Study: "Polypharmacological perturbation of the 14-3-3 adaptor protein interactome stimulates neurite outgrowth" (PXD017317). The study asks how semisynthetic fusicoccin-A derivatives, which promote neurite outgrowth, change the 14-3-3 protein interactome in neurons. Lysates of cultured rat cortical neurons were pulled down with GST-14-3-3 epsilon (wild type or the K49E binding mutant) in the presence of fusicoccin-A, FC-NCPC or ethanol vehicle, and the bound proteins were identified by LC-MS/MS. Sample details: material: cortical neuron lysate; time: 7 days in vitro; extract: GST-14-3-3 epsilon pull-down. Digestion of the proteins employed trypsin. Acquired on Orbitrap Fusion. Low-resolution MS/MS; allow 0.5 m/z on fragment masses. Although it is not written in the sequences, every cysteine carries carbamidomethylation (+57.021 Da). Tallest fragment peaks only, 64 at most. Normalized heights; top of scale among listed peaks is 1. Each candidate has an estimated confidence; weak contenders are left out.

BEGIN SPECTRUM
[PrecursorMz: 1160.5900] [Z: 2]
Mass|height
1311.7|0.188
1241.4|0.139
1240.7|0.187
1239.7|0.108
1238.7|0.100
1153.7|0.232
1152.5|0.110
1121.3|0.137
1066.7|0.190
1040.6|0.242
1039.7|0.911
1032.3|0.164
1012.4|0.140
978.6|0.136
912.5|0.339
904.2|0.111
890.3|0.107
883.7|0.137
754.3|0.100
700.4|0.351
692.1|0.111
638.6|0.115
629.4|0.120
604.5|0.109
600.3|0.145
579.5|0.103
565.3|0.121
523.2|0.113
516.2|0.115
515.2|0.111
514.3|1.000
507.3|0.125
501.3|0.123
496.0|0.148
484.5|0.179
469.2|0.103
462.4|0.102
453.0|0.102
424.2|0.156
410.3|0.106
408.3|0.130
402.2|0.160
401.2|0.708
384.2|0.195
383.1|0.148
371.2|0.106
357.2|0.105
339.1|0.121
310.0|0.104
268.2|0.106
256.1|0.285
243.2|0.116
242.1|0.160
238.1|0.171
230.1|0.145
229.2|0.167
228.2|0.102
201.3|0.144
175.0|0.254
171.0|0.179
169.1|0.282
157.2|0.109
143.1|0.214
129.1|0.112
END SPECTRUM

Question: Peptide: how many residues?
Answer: Its length is 23 residues.

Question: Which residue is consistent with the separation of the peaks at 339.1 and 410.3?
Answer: Gap: 71.2 | Match: alanine (A) | Residue mass: 71.0

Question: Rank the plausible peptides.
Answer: GIAPASPMLGNASNPNKADIPER
How sure: 0.99

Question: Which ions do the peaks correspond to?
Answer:
- 175.0: y1
- 401.2: y3
- 514.3: y4
- 629.4: y5
- 700.4: y6
- 1039.7: y9
- 1153.7: y10
- 1240.7: y11
- 1311.7: y12
- 912.5: y17 2+
- 171.0: b2
- 242.1: b3
- 339.1: b4
- 410.3: b5
- 157.2: y1-H2O
- 384.2: y3-NH3
- 143.1: a2
- 402.2: y3 isotope
- 515.2: y4 isotope
- 1040.6: y9 isotope

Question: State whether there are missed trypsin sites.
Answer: 1: after K17.